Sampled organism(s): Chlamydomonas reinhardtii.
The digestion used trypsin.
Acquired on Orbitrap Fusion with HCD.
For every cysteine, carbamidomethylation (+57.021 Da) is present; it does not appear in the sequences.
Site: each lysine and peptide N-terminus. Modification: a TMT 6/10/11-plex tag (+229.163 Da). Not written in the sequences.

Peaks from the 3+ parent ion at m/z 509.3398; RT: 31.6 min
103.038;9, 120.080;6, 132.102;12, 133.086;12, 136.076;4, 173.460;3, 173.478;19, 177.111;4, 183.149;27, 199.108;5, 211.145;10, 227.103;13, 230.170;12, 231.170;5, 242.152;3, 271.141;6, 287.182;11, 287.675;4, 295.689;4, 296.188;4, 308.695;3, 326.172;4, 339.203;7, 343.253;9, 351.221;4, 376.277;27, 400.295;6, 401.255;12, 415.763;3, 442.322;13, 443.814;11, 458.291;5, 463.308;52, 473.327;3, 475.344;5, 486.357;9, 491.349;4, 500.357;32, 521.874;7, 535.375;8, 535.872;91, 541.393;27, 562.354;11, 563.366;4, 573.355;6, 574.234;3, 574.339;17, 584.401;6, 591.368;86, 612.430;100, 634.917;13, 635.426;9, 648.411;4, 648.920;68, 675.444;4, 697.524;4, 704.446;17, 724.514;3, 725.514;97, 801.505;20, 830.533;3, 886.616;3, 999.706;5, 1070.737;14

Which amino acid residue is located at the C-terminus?
Lysine, i.e. K.

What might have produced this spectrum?
IVVALPIQSK [0.99]

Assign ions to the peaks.
376.277 (y1), 463.308 (y2), 591.368 (y3), 296.188 (y3 2+), 704.446 (y4), 801.505 (y5), 401.255 (y5 2+), 343.253 (b1), 442.322 (b2), 541.393 (b3), 612.430 (b4), 725.514 (b5), 573.355 (y3-H2O), 574.339 (y3-NH3), 287.182 (y3-H2O 2+), 287.675 (y3-NH3 2+), 183.149 (LP-CO internal), 211.145 (LP internal), 242.152 (IQ internal), 339.203 (PIQ internal), 230.170 (tag ion)

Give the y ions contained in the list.
y1, y2, y3, y4 and y5.

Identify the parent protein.
Uncharacterized protein (CHLRE_09g392867v5, A0A2K3DCH9), residues 1909 to 1918; the same sequence is also encoded elsewhere (other genes: 1).

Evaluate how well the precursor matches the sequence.
Theoretical m/z = 509.3409, thus error = -2.2 ppm.

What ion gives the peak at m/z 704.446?
m/z 704.446: y4, the last 4 residues (IQSK), charge 1+.